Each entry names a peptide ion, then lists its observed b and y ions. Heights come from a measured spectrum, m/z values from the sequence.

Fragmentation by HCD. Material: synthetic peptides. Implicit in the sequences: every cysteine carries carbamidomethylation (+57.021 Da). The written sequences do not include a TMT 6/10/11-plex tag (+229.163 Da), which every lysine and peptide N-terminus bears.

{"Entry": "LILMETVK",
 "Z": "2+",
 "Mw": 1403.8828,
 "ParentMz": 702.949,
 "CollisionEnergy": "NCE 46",
 "mass": [343.25,376.28,456.34,475.34,569.42,576.39,700.46,705.43,829.51,836.47,930.55,949.56,1062.64],
 "y": [100,39,64,13,39,16,15,8,16,11,4,7,3],
 "ann": ["b1","y1","b2","y2","b3","y3","b4","y4","b5","y5","b6","y6","y7"]}

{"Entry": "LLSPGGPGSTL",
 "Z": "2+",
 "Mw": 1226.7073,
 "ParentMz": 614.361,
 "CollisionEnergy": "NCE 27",
 "mass": [132.10,233.15,320.18,343.25,456.34,474.26,531.28,543.37,685.35,697.44,754.47,772.38,908.54,995.57,1096.62],
 "y": [3,47,4,4,18,45,12,59,20,29,100,5,44,38,2],
 "ann": ["y1","y2","y3","b1","b2","y5","y6","b3","y8","b5","b6","y9","b8","b9","b10"]}

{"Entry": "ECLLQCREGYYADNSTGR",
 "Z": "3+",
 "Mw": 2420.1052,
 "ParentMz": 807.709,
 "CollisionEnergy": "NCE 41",
 "mass": [175.12,232.14,333.19,359.21,420.22,519.24,534.26,595.30,632.33,649.29,659.83,688.34,720.33,745.41,769.87,774.83,851.40,873.47,883.39,886.92,895.40,944.43,1001.45,1031.96,1033.50,1046.45,1103.48,1232.52],
 "y": [37,10,11,30,10,59,100,7,60,14,5,10,21,35,19,3,13,20,19,5,5,29,6,6,4,6,19,9],
 "ann": ["y1","y2","y3","b1","y4","b2","y5","b7++","b3","y6","b8++","b9++","y7","b4","b10++","y13++","b11++","b5","y8","b12++","y15++","b13++","b14++","y17++","b6","y9","y10","y11"]}

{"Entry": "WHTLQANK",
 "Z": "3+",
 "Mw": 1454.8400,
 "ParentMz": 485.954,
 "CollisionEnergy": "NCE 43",
 "mass": [277.16,327.68,376.28,384.22,416.25,448.25,490.32,553.31,561.36,654.36,689.41,767.44,802.50],
 "y": [100,70,59,6,67,3,53,69,65,20,21,7,4],
 "ann": ["b2++","b3++","y1","b4++","b1","b5++","y2","b2","y3","b3","y4","b4","y5"]}

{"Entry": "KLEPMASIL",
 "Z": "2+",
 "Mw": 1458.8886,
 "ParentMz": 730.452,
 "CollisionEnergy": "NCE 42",
 "mass": [132.10,245.19,463.81,529.33,564.85,587.43,608.36,700.51,829.55,926.61,1057.65,1128.69,1215.72],
 "y": [4,7,84,100,58,31,26,12,29,4,7,5,4],
 "ann": ["y1","y2","b4++","b5++","b6++","b1","b7++","b2","b3","b4","b5","b6","b7"]}

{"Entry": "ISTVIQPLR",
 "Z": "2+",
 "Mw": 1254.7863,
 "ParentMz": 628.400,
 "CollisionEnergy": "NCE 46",
 "mass": [175.12,288.20,343.25,385.26,430.29,457.28,513.31,531.33,626.40,630.40,725.47,743.49,826.51,871.55,913.55],
 "y": [90,4,33,34,28,2,32,92,9,100,8,31,6,11,20],
 "ann": ["y1","y2","b1","y3","b2","y8++","y4","b3","y5","b4","y6","b5","y7","b6","y8"]}

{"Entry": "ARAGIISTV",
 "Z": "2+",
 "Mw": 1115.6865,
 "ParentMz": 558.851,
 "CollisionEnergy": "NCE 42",
 "mass": [118.09,219.13,293.19,301.21,306.17,349.73,406.27,449.79,457.31,500.31,528.35,585.37,698.45,811.54,816.49,898.57],
 "y": [36,100,64,13,7,73,67,75,11,31,4,24,73,18,7,16],
 "ann": ["y1","y2","b4++","b1","y3","b5++","b6++","b7++","b2","b8++","b3","b4","b5","b6","y8","b7"]}

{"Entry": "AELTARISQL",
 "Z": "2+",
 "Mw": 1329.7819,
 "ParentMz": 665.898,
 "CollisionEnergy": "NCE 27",
 "mass": [260.16,301.21,347.19,430.25,436.26,460.28,492.81,536.32,543.33,600.35,616.38,644.38,687.41,715.42,788.46,901.55,1030.59],
 "y": [14,44,16,63,44,4,18,16,22,100,4,41,10,8,13,24,21],
 "ann": ["y2","b1","y3","b2","b6++","y4","b7++","b8++","b3","b9++","y5","b4","y6","b5","y7","y8","y9"]}

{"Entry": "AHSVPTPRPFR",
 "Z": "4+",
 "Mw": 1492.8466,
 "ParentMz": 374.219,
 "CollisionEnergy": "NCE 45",
 "mass": [175.12,210.12,219.64,263.15,288.17,301.21,322.19,336.70,359.21,387.22,419.24,435.75,438.27,525.30,624.37,672.39],
 "y": [46,2,34,8,2,100,5,11,8,1,41,3,40,10,3,2],
 "ann": ["y1","y3++","b2++","b3++","y4++","b1","y2","y5++","b8+++","y6++","y3","y7++","b2","b3","b4","y5"]}

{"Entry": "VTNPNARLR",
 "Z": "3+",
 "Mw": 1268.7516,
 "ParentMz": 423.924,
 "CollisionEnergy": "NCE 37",
 "mass": [175.12,258.17,288.20,329.24,363.72,420.74,430.29,471.27,491.79,515.34,544.33,548.33,726.44,840.48,941.53],
 "y": [100,12,23,33,27,5,43,22,15,9,75,7,18,5,12],
 "ann": ["y1","y4++","y2","b1","y6++","y7++","b2","y8++","b7++","y4","b3","b8++","y6","y7","y8"]}

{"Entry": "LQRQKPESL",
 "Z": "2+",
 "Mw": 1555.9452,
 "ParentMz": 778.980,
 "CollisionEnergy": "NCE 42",
 "mass": [343.25,445.23,471.31,556.87,605.40,627.41,669.92,713.43,755.47,802.49,930.55,1214.71],
 "y": [100,28,85,72,18,64,89,56,87,47,29,22],
 "ann": ["b1","y4","b2","b5++","b6++","b3","b7++","b8++","b4","y5","y6","y8"]}